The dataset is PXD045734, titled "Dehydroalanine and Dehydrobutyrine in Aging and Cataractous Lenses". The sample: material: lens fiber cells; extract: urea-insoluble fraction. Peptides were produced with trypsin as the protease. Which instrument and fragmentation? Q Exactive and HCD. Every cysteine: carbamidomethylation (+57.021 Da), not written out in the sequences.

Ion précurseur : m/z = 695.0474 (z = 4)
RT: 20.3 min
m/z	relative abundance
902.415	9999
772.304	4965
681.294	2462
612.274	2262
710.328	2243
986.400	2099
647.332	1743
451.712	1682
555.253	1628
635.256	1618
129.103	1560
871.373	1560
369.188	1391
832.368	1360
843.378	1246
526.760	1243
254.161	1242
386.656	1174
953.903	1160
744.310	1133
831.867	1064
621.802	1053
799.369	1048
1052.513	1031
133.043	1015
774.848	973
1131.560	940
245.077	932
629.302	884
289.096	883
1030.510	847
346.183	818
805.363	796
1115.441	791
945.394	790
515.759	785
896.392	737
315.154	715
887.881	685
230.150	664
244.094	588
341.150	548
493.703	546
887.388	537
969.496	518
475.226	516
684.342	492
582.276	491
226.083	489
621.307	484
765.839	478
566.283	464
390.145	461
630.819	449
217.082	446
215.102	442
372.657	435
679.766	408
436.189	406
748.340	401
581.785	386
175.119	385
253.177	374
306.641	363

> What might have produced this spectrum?
RPDGEGCVDENECQTKPGICENGR
Probability correct: 0.99
Lower-ranked matches: n/a

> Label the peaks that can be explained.
y8	902.42
b7	772.30
b6	612.27
y12++	710.33
b9	986.40
y8++	451.71
b5	555.25
y5	635.26
b8	871.37
b3	369.19
y14++ M+1	832.37
a8	843.38
b2	254.16
b7++	386.66
y16++	953.90
a7	744.31
y14++	831.87
y11-NH3++	621.80
imm C(cam)	133.04
y13++	774.85
y10	1131.56
internal-DE	245.08
internal-CQ	289.10
y9	1030.51
y3	346.18
y7	805.36
b10	1115.44
y16-NH3++	945.39
y9++	515.76
y15++	896.39
y15-NH3++	887.88
internal-TK	230.15
internal-EN	244.09
b9++	493.70
y15-H2O++	887.39
y4	475.23
internal-EN-H2O	226.08
y11-H2O++	621.31
y13-H2O++	765.84
y10++	566.28
internal-CQT	390.15
internal-DE-CO	217.08
internal-VD	215.10
b12++	679.77
b8++	436.19
y6	748.34
y1	175.12
b6++	306.64

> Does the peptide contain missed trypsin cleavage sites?
It has none.

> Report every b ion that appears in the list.
b2, b3, b5, b6, b7, b8, b9, b10 and b12.